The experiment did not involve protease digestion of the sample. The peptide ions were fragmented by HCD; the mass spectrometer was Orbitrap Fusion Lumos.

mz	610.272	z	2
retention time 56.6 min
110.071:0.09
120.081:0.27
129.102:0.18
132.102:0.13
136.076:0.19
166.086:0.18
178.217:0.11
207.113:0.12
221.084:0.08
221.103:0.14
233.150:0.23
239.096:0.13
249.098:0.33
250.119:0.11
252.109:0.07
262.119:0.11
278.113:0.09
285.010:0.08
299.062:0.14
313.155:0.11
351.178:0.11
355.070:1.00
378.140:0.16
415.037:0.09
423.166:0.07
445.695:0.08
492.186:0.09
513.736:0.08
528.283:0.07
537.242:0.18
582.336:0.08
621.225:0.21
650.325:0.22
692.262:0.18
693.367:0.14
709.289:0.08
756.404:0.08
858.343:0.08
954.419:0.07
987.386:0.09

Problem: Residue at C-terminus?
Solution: Phenylalanine (F).

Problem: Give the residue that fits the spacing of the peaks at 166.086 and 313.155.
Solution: The spacing comes out at 147.069. That corresponds to phenylalanine (F), residue mass 147.068.

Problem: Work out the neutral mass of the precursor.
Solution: Neutral mass = 2 × (m/z − 1.00728) = 1218.529 Da.

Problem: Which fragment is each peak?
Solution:
* 110.07 = immonium H
* 120.08 = immonium F
* 166.09 = y1
* 221.10 = a2
* 249.10 = b2
* 313.16 = y2
* 378.14 = b3
* 492.19 = b4
* 528.28 = y4
* 621.23 = b5
* 692.26 = b6
* 954.42 = y8-NH3

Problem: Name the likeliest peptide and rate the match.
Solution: {"(-17.03)-QHENEAKSFF": "almost certain"}